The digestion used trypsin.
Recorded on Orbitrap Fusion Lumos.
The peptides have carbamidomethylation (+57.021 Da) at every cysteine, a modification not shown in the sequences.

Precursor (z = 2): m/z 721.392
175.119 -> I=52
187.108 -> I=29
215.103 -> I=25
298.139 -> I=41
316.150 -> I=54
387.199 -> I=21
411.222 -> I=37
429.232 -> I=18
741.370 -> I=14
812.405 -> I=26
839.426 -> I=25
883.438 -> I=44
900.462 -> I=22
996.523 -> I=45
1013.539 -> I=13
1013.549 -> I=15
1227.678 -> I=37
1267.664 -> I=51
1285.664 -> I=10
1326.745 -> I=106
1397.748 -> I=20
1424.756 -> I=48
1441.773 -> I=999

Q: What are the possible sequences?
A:
1) DVTILAATNRPDR	almost certain, 99%

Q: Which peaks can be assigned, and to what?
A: 1441.773 [precursor]; 1326.745 [y12]; 316.150 [b3]; 175.119 [y1]; 1267.664 [b12]; 996.523 [y9-NH3]; 883.438 [y8-NH3]; 298.139 [b3-H2O]; 1227.678 [y11]; 411.222 [b4-H2O]; 187.108 [a2]; 812.405 [y7-NH3]; 215.103 [b2]; 900.462 [y8]; 387.199 [y3]; 429.232 [b4]; 1013.549 [y9]; 741.370 [y6-NH3]

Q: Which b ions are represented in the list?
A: b2, b3, b4 and b12.

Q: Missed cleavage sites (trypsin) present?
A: No site was missed.